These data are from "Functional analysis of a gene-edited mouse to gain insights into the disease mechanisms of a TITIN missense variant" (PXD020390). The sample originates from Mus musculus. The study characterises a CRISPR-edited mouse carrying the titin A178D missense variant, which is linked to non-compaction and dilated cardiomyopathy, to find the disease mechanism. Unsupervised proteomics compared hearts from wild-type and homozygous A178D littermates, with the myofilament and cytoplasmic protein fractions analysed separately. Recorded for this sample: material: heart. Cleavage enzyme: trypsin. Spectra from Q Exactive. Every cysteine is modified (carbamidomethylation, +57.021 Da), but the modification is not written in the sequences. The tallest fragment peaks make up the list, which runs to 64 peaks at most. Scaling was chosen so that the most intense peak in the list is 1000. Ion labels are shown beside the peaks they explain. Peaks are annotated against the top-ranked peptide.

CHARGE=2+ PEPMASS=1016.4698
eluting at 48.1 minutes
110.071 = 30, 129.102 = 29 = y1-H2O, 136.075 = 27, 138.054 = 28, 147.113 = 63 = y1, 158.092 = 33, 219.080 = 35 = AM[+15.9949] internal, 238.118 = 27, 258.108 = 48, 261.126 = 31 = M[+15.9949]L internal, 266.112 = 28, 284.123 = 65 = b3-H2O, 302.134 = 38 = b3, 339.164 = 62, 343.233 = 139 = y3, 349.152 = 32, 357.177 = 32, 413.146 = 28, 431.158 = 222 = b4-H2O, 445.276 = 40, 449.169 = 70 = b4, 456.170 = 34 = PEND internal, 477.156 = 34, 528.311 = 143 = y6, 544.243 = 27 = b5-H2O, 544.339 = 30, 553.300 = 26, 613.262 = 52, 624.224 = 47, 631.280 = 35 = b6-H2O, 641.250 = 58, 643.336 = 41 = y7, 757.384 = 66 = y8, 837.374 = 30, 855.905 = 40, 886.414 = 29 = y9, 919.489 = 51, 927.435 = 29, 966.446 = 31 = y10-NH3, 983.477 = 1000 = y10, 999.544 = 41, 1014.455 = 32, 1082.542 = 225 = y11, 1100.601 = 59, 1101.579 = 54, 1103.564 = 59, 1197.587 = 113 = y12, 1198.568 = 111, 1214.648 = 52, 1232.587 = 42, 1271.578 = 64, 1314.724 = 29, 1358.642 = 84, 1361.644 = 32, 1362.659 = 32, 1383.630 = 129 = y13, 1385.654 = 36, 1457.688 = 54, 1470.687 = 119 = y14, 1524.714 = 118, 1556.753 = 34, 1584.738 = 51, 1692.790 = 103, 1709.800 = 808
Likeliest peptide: ETAM[+15.9949]LSWDVPENDGGAPVK, 0.99
Modifications: oxidation on M4
Monoisotopic mass: 2030.9255 Da
Error: -0.2 ppm
Matched intensity: 50%
Bond coverage: 13 of 18
Protein match: Titin (Ttn, A2ASS6)
Species: Mus musculus
Observed mass: 2030.925 Da